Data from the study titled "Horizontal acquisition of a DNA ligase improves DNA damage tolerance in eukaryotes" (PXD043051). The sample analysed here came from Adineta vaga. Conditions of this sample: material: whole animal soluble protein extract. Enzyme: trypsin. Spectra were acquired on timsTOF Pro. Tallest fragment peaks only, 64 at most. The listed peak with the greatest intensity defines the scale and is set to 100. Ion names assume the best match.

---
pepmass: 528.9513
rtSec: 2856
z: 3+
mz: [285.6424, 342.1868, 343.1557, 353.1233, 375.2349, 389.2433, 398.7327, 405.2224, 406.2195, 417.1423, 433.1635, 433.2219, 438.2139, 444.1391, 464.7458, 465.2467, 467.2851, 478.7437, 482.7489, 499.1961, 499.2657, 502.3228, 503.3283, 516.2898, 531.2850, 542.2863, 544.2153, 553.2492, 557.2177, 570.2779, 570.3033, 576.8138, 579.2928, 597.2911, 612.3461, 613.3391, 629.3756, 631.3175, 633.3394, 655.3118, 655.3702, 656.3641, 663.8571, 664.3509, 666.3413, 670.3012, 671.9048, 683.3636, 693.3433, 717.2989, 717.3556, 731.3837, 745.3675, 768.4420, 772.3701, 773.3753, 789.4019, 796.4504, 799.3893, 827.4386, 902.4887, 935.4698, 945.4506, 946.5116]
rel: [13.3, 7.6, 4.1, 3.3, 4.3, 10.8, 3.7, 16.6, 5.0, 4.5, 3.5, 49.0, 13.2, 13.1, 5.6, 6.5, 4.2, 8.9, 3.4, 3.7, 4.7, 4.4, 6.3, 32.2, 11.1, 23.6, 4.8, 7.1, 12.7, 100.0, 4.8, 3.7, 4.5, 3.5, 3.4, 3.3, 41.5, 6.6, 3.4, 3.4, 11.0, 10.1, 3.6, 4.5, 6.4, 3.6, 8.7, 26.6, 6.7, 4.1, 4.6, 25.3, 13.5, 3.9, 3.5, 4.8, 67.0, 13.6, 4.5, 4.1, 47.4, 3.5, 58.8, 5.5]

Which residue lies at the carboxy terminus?
It is arginine (R).

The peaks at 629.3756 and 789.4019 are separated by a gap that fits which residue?
Subtraction gives 160.0263, which matches the residue mass of cysteine (C) with carbamidomethylation (160.0306).

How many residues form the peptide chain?
Residues: 12.

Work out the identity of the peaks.
- b4++, 285.64
- b5++, 342.19
- b6++, 398.73
- a3, 405.22
- b3, 433.22
- b7++, 478.74
- y4-NH3, 499.27
- y4, 516.29
- a4, 542.29
- b4-NH3, 553.25
- b4, 570.28
- y9++, 576.81
- y5-NH3, 612.35
- y5, 629.38
- a5, 655.37
- b5-NH3, 666.34
- b5, 683.36
- y6-NH3, 772.37
- y6, 789.40
- b6, 796.45
- y7, 902.49

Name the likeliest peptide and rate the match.
1. RFEHILC(+57.02)LNLNR	0.99

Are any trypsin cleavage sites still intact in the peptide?
1, C-terminal to R1.

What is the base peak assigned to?
The ion b4 accounts for m/z 570.2779: the first 4 residues (RFEH), charge 1+.

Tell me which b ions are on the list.
b3, b4, b5, b6 and b7.